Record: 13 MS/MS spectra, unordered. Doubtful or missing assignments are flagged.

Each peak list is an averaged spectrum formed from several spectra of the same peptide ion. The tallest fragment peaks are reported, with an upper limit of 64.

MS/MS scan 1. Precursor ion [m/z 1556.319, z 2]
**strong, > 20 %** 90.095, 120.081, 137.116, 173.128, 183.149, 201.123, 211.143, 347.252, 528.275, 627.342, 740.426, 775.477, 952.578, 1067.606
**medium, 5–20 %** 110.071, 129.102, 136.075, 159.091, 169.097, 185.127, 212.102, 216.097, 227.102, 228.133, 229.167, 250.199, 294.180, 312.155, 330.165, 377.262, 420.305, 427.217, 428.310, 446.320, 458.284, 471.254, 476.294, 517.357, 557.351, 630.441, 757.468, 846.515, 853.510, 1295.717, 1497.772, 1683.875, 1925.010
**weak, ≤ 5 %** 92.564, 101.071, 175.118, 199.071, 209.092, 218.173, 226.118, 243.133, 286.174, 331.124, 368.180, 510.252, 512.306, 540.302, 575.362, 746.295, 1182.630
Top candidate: SIEPLK[Deamidated]VALQ[Deamidated]DAGLSVSDIDDVILVGGQTR[Deamidated]
Reliability: very low
Other contenders: SIEPLK[Deamidated]VALQDAGLSVSDIDDVILVGGQ[Deamidated]TR[Deamidated] [very low]
The doubt is over which residue is modified.
Ion assignments under the best match: [(101.071, "imm(Q)"), (173.128, "a2"), (201.123, "b2"), (312.155, "b3-H2O"), (330.165, "b3"), (427.217, "b4"), (512.306, "a5"), (540.302, "b5")]

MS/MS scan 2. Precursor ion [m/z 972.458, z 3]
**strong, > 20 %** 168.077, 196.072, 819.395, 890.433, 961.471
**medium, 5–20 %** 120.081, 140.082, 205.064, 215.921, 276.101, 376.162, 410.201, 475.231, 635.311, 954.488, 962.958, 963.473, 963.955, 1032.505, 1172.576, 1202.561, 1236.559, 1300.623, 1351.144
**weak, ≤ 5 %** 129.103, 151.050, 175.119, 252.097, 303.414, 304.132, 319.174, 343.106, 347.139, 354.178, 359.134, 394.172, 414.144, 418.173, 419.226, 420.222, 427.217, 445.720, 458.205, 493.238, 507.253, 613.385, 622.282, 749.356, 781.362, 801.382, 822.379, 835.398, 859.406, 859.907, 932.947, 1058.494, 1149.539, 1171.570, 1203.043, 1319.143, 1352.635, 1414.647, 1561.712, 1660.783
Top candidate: [Carbamyl]-GNPTVEAEVHLEGGFVGM[Oxidation]AAAPSGASTGSR
Reliability: high
PTMs: carbamylation on the N-terminus and oxidation on M18 | Theoretical neutral mass: 2914.3515 Da | Source protein: Enolase (eno, P0A6P9) | Organism: Escherichia coli
Ion assignments: [(120.081, "imm(F)"), (175.119, "y1"), (205.064, "int. GM[Oxidation]"), (276.101, "int. GM[Oxidation]A"), (304.132, "int. VGM[Oxidation]"), (319.174, "y3"), (347.139, "int. GM[Oxidation]AA"), (410.201, "y9 2+"), (420.222, "y4"), (427.217, "int. PTVE"), (445.720, "y10 2+"), (507.253, "y5"), (635.311, "y7"), (801.382, "y9-H2O"), (819.395, "y9"), (859.907, "b17-H2O 2+"), (890.433, "y10"), (961.471, "y11"), (1032.505, "y12"), (1172.576, "b11-H2O"), (1202.561, "y25 2+"), (1203.043, "y25 2+ isotope"), (1236.559, "y14"), (1319.143, "y28-CH4SO 2+"), (1351.144, "y28 2+")]

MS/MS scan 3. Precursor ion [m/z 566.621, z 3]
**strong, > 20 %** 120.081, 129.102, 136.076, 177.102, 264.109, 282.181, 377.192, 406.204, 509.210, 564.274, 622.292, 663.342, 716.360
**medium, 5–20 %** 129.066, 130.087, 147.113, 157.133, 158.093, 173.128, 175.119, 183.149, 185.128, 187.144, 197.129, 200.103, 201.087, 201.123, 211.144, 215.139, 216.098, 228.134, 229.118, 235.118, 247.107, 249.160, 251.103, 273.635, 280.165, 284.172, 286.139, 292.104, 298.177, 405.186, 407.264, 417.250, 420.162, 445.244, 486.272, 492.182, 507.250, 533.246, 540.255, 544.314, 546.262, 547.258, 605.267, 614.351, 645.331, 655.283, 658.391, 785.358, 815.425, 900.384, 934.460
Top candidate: G[Oxidation]FPLAYVGDVVGTGSSR
Reliability: high
PTMs: oxidation on G1 | Theoretical neutral mass: 1696.8420 Da | Source protein: Aconitate hydratase B (acnB, P36683) | Organism: Escherichia coli
Ion assignments: [(120.081, "imm(F)"), (136.076, "imm(Y)"), (158.093, "y1-NH3"), (175.119, "y1"), (216.098, "int. GTG"), (273.635, "y6-H2O 2+"), (282.181, "int. PLA"), (406.204, "y4"), (445.244, "int. PLAY"), (507.250, "y5"), (544.314, "int. PLAYV"), (546.262, "y6-H2O"), (547.258, "y6-H2O isotope"), (564.274, "y6"), (645.331, "y7-H2O"), (663.342, "y7"), (934.460, "y10")]

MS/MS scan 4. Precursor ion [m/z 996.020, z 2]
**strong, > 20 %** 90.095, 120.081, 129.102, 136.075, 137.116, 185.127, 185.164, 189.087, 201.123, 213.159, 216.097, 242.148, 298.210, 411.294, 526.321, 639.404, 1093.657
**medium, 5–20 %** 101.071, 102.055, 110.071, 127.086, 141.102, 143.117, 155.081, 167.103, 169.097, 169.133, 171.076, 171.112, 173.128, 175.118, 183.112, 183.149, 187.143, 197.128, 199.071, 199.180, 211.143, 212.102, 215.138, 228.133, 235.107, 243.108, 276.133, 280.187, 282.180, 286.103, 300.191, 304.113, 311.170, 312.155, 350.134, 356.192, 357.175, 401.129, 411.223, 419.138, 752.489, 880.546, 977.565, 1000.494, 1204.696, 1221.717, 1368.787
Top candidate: VLSESDFQVN[Deamidated]Q[Deamidated]LLDILR
Reliability: very low
Other contenders: VLSESDFQ[Deamidated]VNQ[Deamidated]LLDILR [very low]; VLSESDFQ[Deamidated]VN[Deamidated]QLLDILR [very low]
The doubt is over which residue is modified.
Ion assignments under the best match: [(101.071, "imm(Q)"), (102.055, "imm(E)"), (120.081, "imm(F)"), (175.118, "y1"), (185.164, "a2"), (213.159, "b2"), (282.180, "b3-H2O"), (300.191, "b3"), (411.223, "b4-H2O")]

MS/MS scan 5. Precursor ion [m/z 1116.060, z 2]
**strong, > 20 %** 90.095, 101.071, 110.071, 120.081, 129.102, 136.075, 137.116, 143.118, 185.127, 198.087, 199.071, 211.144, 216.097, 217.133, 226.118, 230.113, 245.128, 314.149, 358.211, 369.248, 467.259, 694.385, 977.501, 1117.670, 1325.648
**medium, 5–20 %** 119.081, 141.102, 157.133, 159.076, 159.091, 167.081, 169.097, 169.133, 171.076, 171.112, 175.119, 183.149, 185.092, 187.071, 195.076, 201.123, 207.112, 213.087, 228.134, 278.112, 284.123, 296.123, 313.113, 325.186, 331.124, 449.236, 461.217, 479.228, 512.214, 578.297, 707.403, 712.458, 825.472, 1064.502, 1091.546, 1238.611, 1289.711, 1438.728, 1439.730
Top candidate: QSPFSFVLSFNPADVQPNAR[Label:13C(6)15N(4)]
Reliability: high
PTMs: a heavy SILAC label on R20 | Theoretical neutral mass: 2230.1046 Da | Source protein: Uncharacterized lipoprotein YbaY (ybaY, P77717) | Organism: Escherichia coli
Ion assignments: [(101.071, "a1"), (120.081, "imm(F)"), (185.127, "y1"), (198.087, "b2-H2O"), (199.071, "b2-NH3"), (216.097, "b2"), (284.123, "int. PAD"), (296.123, "b3-NH3"), (325.186, "int. VQP"), (467.259, "y4"), (479.228, "int. PFSF"), (578.297, "y5-NH3"), (694.385, "y6"), (977.501, "y9"), (1091.546, "y10"), (1238.611, "y11"), (1325.648, "y12"), (1438.728, "y13"), (1439.730, "y13 isotope")]

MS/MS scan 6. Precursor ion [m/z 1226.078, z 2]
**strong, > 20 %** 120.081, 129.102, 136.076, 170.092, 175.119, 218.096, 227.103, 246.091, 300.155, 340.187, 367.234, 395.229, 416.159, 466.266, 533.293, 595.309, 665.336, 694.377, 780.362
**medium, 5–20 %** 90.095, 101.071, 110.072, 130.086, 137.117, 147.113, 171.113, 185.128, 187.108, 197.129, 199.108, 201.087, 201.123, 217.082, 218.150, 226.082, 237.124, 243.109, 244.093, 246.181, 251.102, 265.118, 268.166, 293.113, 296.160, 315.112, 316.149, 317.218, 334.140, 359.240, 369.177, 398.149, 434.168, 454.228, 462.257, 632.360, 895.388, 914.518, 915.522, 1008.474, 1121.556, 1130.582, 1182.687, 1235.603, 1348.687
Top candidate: NMSTYVDYKIN[Deamidated]LLDDNQFTR
Reliability: high
PTMs: deamidation on N11 | Theoretical neutral mass: 2450.1424 Da | Source protein: Outer membrane porin C (ompC, P06996) | Organism: Escherichia coli
Ion assignments: [(101.071, "imm(Q)"), (120.081, "imm(F)"), (136.076, "imm(Y)"), (175.119, "y1"), (218.096, "a2"), (246.091, "b2"), (315.112, "b3-H2O"), (416.159, "b4-H2O"), (434.168, "b4"), (665.336, "y5"), (780.362, "y6"), (895.388, "y7"), (1008.474, "y8"), (1121.556, "y9")]

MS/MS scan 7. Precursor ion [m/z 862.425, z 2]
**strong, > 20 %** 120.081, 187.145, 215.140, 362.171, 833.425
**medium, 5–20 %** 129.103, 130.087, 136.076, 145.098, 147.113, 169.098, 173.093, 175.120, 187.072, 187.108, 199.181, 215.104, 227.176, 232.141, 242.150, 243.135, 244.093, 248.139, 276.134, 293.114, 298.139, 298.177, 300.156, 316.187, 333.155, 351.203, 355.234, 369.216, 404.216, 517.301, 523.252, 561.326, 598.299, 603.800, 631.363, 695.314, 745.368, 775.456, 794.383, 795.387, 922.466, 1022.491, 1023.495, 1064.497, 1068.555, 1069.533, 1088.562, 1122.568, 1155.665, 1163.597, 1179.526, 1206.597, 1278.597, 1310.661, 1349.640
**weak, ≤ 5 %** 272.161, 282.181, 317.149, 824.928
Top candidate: TLTAVDC[Carbamidomethyl]CLMVIDAAK
Reliability: high
PTMs: carbamidomethylation on C7 | Theoretical neutral mass: 1722.8355 Da | Source protein: Peptide chain release factor RF3 (prfC, P0A7I4) | Organism: Escherichia coli
Ion assignments: [(129.103, "y1-H2O"), (130.087, "y1-NH3"), (147.113, "y1"), (187.145, "a2"), (215.140, "b2"), (272.161, "y3-NH3"), (298.177, "b3-H2O"), (316.187, "b3"), (369.216, "b4-H2O"), (404.216, "y4"), (517.301, "y5")]

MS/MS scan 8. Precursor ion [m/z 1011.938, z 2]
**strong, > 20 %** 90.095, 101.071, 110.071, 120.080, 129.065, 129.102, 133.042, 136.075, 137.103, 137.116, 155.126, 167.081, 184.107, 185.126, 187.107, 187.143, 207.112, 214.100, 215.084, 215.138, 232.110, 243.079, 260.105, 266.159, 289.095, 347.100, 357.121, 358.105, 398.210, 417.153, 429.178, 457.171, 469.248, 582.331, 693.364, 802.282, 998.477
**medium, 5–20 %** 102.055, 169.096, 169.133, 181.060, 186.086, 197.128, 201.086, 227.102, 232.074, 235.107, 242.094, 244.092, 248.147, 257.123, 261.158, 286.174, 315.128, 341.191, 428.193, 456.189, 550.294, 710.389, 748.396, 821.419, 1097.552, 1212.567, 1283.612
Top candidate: QMDVCAD[Carbamidomethyl]VC[Carbamidomethyl]QQIAGGE[Carbamidomethyl]K[Carbamidomethyl]
Reliability: low
Ion assignments: [(101.071, "a1"), (133.042, "imm(C(cam))"), (187.107, "y1-NH3"), (232.110, "a2"), (242.094, "b2-H2O"), (243.079, "b2-NH3"), (260.105, "b2"), (357.121, "b3-H2O"), (358.105, "b3-NH3"), (456.189, "b4-H2O"), (457.171, "b4-NH3"), (802.282, "b7-H2O")]

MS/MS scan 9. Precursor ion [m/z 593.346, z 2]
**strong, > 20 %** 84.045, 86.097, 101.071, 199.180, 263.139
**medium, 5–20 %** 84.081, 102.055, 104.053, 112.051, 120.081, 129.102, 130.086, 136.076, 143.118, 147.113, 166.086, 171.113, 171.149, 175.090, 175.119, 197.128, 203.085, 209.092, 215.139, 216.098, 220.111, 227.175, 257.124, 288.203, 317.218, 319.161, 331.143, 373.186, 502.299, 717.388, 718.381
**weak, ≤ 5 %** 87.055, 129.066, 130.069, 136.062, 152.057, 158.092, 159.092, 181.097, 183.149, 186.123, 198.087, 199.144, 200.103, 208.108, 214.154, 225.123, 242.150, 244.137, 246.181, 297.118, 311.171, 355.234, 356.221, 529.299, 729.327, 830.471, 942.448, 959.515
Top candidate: LLQ[Deamidated]LSQGQAVK
Reliability: high
PTMs: deamidation on Q3 | Theoretical neutral mass: 1184.6765 Da | Source protein: Lactose operon repressor (lacI, P03023) | Organism: Escherichia coli
Ion assignments: [(84.045, "imm(Q-NH3)"), (84.081, "imm(K-NH3)"), (86.097, "imm(L/I)"), (101.071, "imm(Q)"), (129.102, "y1-H2O"), (130.086, "y1-NH3"), (147.113, "y1"), (199.180, "a2"), (227.175, "b2"), (246.181, "y2"), (257.124, "int. GQA"), (317.218, "y3"), (356.221, "b3"), (502.299, "y5"), (717.388, "y7"), (718.381, "y7 isotope"), (830.471, "y8"), (959.515, "y9")]

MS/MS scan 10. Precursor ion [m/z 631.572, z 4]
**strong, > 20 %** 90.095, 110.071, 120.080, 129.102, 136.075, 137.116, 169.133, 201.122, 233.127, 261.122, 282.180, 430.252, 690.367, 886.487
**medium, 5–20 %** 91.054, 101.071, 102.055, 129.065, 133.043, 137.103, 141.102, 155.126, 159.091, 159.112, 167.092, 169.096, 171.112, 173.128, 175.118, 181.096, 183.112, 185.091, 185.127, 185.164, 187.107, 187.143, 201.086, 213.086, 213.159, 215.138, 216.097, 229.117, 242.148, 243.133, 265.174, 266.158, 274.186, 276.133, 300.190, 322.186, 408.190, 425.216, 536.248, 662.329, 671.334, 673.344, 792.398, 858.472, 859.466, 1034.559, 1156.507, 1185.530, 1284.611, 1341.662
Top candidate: ISVVGM[Oxidation]YRNEETLEPVPYFQK[Label:13C(6)15N(2)]
Reliability: high
PTMs: oxidation on M6 and a heavy SILAC label on K21 | Theoretical neutral mass: 2522.2607 Da | Source protein: Uracil phosphoribosyltransferase (upp, P0A8F0) | Organism: Escherichia coli
Ion assignments: [(101.071, "imm(Q)"), (102.055, "imm(E)"), (120.080, "imm(F)"), (136.075, "imm(Y)"), (137.116, "y1-H2O"), (155.126, "y1"), (159.112, "int. SV-CO"), (169.096, "int. SV-H2O"), (173.128, "a2"), (183.112, "b2-H2O"), (187.107, "int. SV"), (187.143, "int. TL-CO"), (201.122, "b2"), (215.138, "int. TL"), (233.127, "int. PY-CO"), (243.133, "int. LE"), (261.122, "int. PY"), (265.174, "y2-H2O"), (266.158, "y2-NH3"), (276.133, "int. FQ"), (282.180, "b3-H2O"), (300.190, "b3"), (408.190, "int. PYF"), (430.252, "y3"), (536.248, "int. PYFQ"), (673.344, "y5-NH3"), (690.367, "y5"), (792.398, "y13-H2O 2+"), (858.472, "b8-CH4SO"), (886.487, "y7")]

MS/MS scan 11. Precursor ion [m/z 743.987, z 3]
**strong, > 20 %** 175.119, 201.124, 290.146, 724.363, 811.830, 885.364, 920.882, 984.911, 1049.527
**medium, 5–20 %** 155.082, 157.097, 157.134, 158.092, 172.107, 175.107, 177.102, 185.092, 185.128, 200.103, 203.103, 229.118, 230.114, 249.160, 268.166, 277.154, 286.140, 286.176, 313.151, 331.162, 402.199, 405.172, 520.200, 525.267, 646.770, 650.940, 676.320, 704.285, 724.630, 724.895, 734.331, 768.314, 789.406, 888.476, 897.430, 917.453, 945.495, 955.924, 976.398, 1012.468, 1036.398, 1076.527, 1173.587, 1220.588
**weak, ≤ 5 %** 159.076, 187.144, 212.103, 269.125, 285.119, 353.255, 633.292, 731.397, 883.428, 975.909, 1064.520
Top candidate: TTQAFSQDC[Carbamidomethyl]RWDTLDDDR
Reliability: very high
PTMs: carbamidomethylation on C9 | Theoretical neutral mass: 2228.9393 Da | Source protein: Dihydroxy-acid dehydratase (ilvD, P05791) | Organism: Escherichia coli
Ion assignments: [(158.092, "y1-NH3"), (175.107, "a2"), (175.119, "y1"), (185.092, "b2-H2O"), (203.103, "b2"), (290.146, "y2"), (313.151, "b3-H2O"), (331.162, "b3"), (402.199, "b4"), (405.172, "y3"), (520.200, "y4"), (734.331, "y6")]

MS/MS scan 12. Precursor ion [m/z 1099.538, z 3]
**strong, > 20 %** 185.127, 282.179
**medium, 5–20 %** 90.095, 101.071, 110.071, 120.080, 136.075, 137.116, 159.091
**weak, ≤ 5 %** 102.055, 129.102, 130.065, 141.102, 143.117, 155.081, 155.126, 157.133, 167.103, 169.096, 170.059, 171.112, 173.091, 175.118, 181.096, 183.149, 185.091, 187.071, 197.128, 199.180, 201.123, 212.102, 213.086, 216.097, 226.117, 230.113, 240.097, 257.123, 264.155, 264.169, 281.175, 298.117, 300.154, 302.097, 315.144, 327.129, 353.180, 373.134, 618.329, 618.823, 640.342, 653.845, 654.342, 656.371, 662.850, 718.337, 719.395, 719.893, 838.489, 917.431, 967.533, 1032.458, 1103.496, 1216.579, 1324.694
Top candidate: IVM[Carbamidomethyl]PPK[Carbamidomethyl]PDENTAALWQQLADAQSSFDPR[Carbamidomethyl]
Reliability: very low
Other contenders: PVVMVGAMRPSTSMSADGPFNLYNAVVTAADK [very low]; [Carbamidomethyl]-IVMPPK[Carbamidomethyl]PDENTAALWQQLADAQSSFDPR[Carbamidomethyl] [very low]
Ion assignments under the best match: [(101.071, "imm(Q)"), (102.055, "imm(E)"), (120.080, "imm(F)"), (159.091, "imm(W)"), (618.329, "b10 2+"), (618.823, "b10 2+ isotope")]

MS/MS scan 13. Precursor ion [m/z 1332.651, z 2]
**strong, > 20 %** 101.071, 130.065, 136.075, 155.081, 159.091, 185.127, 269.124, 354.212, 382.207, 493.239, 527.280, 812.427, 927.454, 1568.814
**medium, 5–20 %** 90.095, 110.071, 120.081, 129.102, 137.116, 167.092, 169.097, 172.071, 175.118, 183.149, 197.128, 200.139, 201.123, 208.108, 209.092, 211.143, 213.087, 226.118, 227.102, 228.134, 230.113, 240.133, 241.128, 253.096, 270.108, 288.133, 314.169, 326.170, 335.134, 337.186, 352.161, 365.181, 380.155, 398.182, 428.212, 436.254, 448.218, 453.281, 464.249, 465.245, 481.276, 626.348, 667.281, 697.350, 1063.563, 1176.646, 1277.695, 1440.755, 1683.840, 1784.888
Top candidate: WTQPGNIVTN[Deamidated]GAYTLK[Deamidated]DWVVNER[Deamidated]
Reliability: very low
Other contenders: VIGVQSENVHGMAASFHSGEITTHR [very low]; WTQPGNIVTNGAYTLK[Deamidated]DWVVN[Deamidated]ER[Deamidated] [very low]; WTQPGN[Deamidated]IVTN[Deamidated]GAYTLK[Deamidated]DWVVNER [very low]
Ion assignments under the best match: [(101.071, "imm(Q)"), (136.075, "imm(Y)"), (159.091, "imm(W)"), (288.133, "b2"), (398.182, "b3-H2O"), (667.281, "b6-NH3")]

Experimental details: Sample origin: Escherichia coli. Fragmentation mode: HCD.